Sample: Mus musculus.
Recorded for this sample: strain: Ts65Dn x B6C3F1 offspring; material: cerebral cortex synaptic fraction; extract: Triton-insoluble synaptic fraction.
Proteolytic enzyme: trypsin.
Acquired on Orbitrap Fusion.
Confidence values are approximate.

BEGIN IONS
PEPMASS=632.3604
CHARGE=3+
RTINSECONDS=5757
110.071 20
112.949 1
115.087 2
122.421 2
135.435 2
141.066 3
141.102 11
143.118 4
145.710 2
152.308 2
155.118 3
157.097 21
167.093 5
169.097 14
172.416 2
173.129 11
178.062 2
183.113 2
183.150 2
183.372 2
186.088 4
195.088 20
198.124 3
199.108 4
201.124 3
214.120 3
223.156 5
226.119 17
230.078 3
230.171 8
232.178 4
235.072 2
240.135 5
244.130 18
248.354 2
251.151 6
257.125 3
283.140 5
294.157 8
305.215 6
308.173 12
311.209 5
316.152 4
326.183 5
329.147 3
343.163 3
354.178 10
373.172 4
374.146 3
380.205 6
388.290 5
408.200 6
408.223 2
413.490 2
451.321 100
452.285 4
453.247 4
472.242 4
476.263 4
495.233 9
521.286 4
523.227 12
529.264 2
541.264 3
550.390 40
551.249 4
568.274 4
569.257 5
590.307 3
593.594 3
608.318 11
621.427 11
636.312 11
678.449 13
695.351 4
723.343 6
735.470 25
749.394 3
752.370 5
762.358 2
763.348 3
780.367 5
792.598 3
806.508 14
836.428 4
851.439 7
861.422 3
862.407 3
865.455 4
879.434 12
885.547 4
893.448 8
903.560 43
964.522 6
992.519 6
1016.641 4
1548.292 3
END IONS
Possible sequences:
* VGSLDNVGHLPAGGAVK(tmtpro) (0.99)
Elemental formula: C77[13C]7H140N22[15N]2O25
Precursor error: -0.2 ppm
Matched intensity: 72%
Bonds covered: 11 of 16
Measured neutral mass: 1894.059 Da
Fragment matches: 451.32 [y1+], 903.56 [y7+], 550.39 [y2+], 735.47 [y5+], 157.10 [b2+], 195.09 [internal GH], 110.07 [H immonium], 244.13 [b3+], 226.12 [b3-H2O+], 806.51 [y6+], 169.10 [internal PA], 678.45 [y4+], 308.17 [internal GHL], 879.43 [b9+], 173.13 [internal SL-CO], 621.43 [y3+], 141.10 [internal PA-CO], 354.18 [internal PAGGA], 294.16 [internal VGH], 851.44 [a9+], 408.20 [internal NVGH], 964.52 [a10+], 251.15 [internal HL], 992.52 [b10+], 305.22 [whole tag], 223.16 [internal HL-CO], 569.26 [b6-NH3+], 283.14 [internal PAGG], 167.09 [internal GH-CO], 316.15 [internal SLD], 373.17 [internal GSLD], 568.27 [b6-H2O+], 472.24 [b5+], 186.09 [internal AGG], 453.25 [internal PAGGAV], 452.29 [y7++], 1016.64 [y8+], 343.16 [internal LDN], 862.41 [b9-NH3+], 329.15 [internal DNV], 861.42 [b9-H2O+], 201.12 [internal SL], 214.12 [internal NV], 230.08 [internal DN], 257.13 [internal AGGA], 183.11 [internal SL-H2O]